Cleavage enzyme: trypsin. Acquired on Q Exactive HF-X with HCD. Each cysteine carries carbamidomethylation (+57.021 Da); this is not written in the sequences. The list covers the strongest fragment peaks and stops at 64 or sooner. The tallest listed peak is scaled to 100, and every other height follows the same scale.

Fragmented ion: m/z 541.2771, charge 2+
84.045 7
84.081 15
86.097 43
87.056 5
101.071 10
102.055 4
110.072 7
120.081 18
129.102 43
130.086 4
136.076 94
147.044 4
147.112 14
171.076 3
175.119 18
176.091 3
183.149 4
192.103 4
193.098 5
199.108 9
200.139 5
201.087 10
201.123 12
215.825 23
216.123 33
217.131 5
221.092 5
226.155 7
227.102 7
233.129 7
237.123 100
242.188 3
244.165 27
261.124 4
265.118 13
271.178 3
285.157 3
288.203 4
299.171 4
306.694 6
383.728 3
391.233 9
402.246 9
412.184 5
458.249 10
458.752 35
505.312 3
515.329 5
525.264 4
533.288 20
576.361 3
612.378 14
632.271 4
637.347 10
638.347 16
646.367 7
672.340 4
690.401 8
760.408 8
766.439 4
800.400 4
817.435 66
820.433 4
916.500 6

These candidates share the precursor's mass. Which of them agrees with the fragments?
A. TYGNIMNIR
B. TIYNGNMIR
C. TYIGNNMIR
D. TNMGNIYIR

A, that is, TYGNIMNIR. Totals of matched b and y ions: 8 for A, 3 for B, 5 for C and 2 for D.

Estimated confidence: very high
Assigned peaks: Imm-L/I (86.097) | Imm-N (87.056) | Imm-Y (136.076) | y(1) (175.119) | internal-YG-CO (193.098) | internal-YG (221.092) | a(2) (237.123) | b(2) (265.118) | y(2)-NH3 (271.178) | internal-GNI (285.157) | y(2) (288.203) | y(3) (402.246) | y(4) (533.288) | y(5) (646.367) | y(6) (760.408) | y(7) (817.435)